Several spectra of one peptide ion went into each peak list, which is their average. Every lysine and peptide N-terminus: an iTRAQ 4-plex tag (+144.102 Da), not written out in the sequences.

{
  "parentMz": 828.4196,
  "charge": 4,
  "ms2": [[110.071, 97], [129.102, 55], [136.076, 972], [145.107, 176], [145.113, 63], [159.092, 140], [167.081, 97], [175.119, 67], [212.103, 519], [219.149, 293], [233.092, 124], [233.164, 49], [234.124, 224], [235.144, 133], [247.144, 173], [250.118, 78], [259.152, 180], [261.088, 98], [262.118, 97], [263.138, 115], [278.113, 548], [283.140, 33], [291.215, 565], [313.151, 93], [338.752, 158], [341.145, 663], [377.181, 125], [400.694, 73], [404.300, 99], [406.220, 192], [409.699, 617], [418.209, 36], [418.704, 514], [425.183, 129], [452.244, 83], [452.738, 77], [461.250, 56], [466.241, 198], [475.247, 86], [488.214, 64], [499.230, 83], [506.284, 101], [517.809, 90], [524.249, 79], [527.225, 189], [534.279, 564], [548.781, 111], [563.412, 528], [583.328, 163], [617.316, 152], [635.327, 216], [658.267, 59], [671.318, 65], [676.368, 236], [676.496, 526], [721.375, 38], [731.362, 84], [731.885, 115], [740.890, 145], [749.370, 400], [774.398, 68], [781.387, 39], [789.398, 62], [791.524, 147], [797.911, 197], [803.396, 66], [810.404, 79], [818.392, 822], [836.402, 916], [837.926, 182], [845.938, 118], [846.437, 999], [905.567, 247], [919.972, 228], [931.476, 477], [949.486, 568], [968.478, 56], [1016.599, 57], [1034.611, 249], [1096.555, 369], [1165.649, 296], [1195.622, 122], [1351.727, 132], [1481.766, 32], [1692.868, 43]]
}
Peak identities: 136.076 [immonium Y], 145.107 [whole tag], 159.092 [immonium W], 212.103 [internal-PN], 219.149 [internal-FV-28], 233.092 [internal-ME-28], 234.124 [internal-NF-28], 235.144 [internal-VY-28], 247.144 [internal-FV], 250.118 [internal-YN-28], 259.152 [b1], 261.088 [internal-ME], 262.118 [internal-NF], 263.138 [internal-VY], 278.113 [internal-YN], 291.215 [y1], 338.752 [y3^2+], 341.145 [internal-PNE], 377.181 [internal-FQT], 406.220 [b2], 425.183 [internal-YNF], 488.214 [internal-FPNE], 506.284 [a3], 517.809 [y6^2+], 524.249 [internal-FVYN], 527.225 [internal-PNEW], 534.279 [b3], 563.412 [y2], 583.328 [y7^2+], 617.316 [b4-18], 635.327 [b4], 658.267 [internal-PNEWM], 676.368 [y8^2+], 676.496 [y3], 721.375 [a5], 731.362 [b5-18], 731.885 [y9-18^2+], 740.890 [y9^2+], 749.370 [b5], 789.398 [y10-17^2+], 791.524 [y4], 797.911 [y10^2+], 818.392 [b6-18], 836.402 [b6], 837.926 [y11-17^2+], 846.437 [y11^2+], 905.567 [y5], 919.972 [y12^2+], 931.476 [b7-18], 949.486 [b7], 968.478 [y13-17^2+], 1016.599 [y6-18], 1034.611 [y6], 1096.555 [b8], 1165.649 [y7], 1195.622 [b9], 1351.727 [y8]
Peptide matches:
- NFQTNSIFVYNFPNEWMENDIKK 99%
Theoretical neutral mass: 3309.6494 Da; Matched intensity: 83%

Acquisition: The specimen is from Plasmodium falciparum. MS/MS fragmentation: HCD.